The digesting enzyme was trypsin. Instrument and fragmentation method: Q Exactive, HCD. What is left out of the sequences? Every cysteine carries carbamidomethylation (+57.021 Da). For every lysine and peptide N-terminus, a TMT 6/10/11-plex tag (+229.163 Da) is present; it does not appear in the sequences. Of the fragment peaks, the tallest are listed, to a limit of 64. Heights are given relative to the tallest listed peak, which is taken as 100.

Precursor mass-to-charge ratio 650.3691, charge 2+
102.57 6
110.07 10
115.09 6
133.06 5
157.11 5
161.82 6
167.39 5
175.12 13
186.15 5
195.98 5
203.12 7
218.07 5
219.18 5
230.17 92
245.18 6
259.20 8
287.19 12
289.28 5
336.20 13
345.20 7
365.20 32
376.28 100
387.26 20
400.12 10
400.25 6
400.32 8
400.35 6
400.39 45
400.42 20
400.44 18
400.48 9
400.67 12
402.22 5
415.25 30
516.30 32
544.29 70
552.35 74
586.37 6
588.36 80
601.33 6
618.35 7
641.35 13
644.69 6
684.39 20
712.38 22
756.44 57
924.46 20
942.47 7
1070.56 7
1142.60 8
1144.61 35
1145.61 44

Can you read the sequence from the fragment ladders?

The neutral mass is 1298.724 Da for the 2+ precursor at m/z 650.3691.

Beginning at water plus a proton (19.018), read the y ions from the C-terminus:
y1 376.28: +357.26 = K(+229.16)
y3 588.36: +212.08 = possibly D + P (order not shown)
y5 756.44: +168.08 = possibly A + P (order not shown)
From the last y ion to the intact peptide (MH+): 543.29 = possibly Q + W, after taking off the terminal +229.16 (order not shown)

Here is the b series, read from the N-terminus and starting from a proton (1.007):
b1 287.19: +286.18 = G with the terminal +229.16
b2 415.25: +128.06 = Q
b3 544.29: +129.04 = E
b4 641.35: +97.06 = P
b5 712.38: +71.03 = A
b7 924.46: +212.08 = possibly D + P (order not shown)
Last b ion to MH+ minus water: 357.26 = K(+229.16)

Together the steps give GQEPA[gap 212.08]K, with each open stretch written as its mass.

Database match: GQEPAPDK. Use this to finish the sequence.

PD accounts for the 212.08 gap (calc. 212.080).
Peptide mass: 1298.724 Da (calculated).

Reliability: 98%
Matched peaks: 376.28 -> y1 | 230.17 -> tag ion | 588.36 -> y3 | 544.29 -> b3 | 756.44 -> y5 | 516.30 -> a3 | 415.25 -> b2 | 712.38 -> b5 | 684.39 -> a5 | 924.46 -> b7 | 387.26 -> a2 | 641.35 -> b4 | 287.19 -> b1 | 259.20 -> a1